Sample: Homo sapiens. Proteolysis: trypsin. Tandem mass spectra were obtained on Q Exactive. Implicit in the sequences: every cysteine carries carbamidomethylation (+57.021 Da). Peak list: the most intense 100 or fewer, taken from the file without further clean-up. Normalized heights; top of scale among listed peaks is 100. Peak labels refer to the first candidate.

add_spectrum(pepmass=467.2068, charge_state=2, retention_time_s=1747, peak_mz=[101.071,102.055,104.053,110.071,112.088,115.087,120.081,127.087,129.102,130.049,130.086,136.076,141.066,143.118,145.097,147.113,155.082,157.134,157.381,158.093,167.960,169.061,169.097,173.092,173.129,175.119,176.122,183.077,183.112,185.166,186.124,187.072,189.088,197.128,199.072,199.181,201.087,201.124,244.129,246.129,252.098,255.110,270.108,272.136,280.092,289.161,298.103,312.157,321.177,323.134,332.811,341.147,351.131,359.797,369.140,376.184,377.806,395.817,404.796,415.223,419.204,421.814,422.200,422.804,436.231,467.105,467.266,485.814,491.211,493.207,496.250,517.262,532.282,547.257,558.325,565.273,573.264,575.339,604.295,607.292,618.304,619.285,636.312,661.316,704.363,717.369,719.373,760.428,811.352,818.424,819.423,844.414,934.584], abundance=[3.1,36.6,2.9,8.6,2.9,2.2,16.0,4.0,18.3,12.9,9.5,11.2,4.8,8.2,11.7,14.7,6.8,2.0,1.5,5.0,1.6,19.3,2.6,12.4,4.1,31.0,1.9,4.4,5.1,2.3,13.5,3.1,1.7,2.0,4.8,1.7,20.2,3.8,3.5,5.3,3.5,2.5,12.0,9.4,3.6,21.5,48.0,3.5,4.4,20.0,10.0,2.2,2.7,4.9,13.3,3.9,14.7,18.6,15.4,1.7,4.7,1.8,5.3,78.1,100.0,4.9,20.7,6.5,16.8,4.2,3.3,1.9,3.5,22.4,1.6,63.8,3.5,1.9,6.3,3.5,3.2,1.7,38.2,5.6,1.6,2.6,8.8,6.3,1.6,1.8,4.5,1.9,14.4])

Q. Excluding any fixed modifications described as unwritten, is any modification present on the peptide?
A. Yep: cyclisation to pyroglutamate on the N-terminus.

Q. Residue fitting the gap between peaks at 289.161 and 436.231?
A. The gap amounts to 147.070; the matching residue is phenylalanine (F) at residue mass 147.068.

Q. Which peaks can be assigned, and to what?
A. 101.071 is imm(Q), 102.055 is imm(E), 112.088 is imm(R-NH3), 120.081 is imm(F), 141.066 is a2, 158.093 is y1-NH3, 169.061 is b2, 173.092 is int(EA-CO), 175.119 is y1, 176.122 is y1 iso1, 183.077 is int(EA-H2O), 187.072 is int(GE), 201.087 is int(EA), 270.108 is a3, 272.136 is y2-NH3, 280.092 is b3-H2O, 289.161 is y2, 298.103 is b3, 341.147 is a4, 351.131 is b4-H2O, 369.140 is b4, 419.204 is y3-NH3, 436.231 is y3, 547.257 is y4-H2O, 565.273 is y4, 618.304 is y5-H2O, 619.285 is y5-NH3, 636.312 is y5

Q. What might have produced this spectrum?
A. [Gln->pyro-Glu]-QGEAEFNR
Match probability: 0.99